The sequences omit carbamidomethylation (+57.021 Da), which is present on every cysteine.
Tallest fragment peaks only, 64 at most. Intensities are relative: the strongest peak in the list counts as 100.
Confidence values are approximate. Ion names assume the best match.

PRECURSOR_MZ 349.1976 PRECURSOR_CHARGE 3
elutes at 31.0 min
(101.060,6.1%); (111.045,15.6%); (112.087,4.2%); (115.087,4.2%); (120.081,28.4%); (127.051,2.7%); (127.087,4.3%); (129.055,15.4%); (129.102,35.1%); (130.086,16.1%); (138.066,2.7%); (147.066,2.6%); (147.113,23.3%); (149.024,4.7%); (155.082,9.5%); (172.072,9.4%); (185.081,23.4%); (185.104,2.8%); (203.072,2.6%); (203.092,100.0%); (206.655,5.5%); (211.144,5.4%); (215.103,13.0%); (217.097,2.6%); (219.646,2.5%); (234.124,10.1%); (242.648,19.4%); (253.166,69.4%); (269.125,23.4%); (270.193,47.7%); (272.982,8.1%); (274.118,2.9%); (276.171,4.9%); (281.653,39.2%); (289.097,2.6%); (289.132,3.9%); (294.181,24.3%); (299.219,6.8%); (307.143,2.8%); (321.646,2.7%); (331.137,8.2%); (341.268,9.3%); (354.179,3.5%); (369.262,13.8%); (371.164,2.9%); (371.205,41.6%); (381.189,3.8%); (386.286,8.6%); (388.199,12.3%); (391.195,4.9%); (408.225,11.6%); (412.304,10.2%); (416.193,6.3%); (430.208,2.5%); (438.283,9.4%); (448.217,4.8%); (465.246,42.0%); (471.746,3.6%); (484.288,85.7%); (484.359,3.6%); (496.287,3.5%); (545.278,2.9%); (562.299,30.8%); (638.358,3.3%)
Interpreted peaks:
y1+ +K 147.113
y2+ +F 294.181
y3+ +N 408.225
y4+ +G 465.246
y5+ +P 562.299
y5++ 281.653
b2+ +LR 270.193
b3+ +V 369.262
b4+ +D 484.288
b4++ 242.648
b6+ +PG 638.358
y1-H2O+ 129.102
y1-NH3+ 130.086
y2-H2O+ 276.171
y3-NH3+ 391.195
y4-NH3+ 448.217
y5-NH3+ 545.278
b2-NH3+ 253.166
b2-NH3++ 127.087
a3+ 341.268
int. PG 155.082
int. GN 172.072
int. VD 215.103
int. PGN 269.125
int. RVD 371.205
int. PGNF 416.193
Imm-R-NH3 112.087
Imm-F 120.081
Leading candidate: LRVDPGNFK
ID confidence: firm
Modifications: none
Elemental formula: C47H76N14O13
Share of listed intensity explained: 67%
Backbone bonds with an ion: 7 of 8
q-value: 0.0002
Precursor neutral mass: 1044.571 Da
Stretches of unproven order: L1-R2

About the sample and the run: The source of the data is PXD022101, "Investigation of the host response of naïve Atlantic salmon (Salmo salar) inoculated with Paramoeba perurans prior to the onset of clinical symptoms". Sample origin: Salmo salar. The sample: material: blood serum. Proteolysis: trypsin. Which instrument and fragmentation? Q Exactive and HCD.